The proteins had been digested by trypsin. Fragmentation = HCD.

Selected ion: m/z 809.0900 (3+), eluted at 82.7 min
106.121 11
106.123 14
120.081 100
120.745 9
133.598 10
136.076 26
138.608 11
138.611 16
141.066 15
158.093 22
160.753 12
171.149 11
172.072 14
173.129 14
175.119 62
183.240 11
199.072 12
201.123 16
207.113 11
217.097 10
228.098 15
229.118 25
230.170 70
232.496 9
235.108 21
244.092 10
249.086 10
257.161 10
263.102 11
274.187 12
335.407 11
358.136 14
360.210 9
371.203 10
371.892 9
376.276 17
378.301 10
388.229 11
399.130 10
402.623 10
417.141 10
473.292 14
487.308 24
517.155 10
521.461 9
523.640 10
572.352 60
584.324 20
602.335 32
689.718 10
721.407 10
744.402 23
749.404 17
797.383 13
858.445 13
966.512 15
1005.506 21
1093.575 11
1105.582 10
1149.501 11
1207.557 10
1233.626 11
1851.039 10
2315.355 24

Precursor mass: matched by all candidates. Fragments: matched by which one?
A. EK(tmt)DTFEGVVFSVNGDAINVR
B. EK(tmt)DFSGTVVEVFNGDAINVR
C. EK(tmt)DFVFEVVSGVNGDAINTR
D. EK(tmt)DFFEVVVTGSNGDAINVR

B. b and y ions that find a matching peak: 8 for A, 12 for B, 4 for C and 9 for D.

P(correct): 99%
Fragment assignments:
y1 +R: 175.119
y2 +V: 274.187
y3 +N: 388.229
y5 +AI: 572.352
y7 +GD: 744.402
y8 +N: 858.445
y9 +F: 1005.506
y11 +EV: 1233.626
b2 +EK(tmt): 487.308
b3 +D: 602.335
b4 +F: 749.404
b8: 1093.575
y1-NH3: 158.093
y2-NH3: 257.161
y3-NH3: 371.203
b3-H2O: 584.324
a4: 721.407
int(NG): 172.072
int(TV-CO): 173.129
int(TV): 201.123
int(FS-CO): 207.113
int(FS-H2O): 217.097
int(VE): 229.118
int(FS): 235.108
int(GDA): 244.092
int(DF): 263.102
int(NGDA): 358.136
int(K(tmt)D): 473.292
F immonium: 120.081
whole tag: 230.170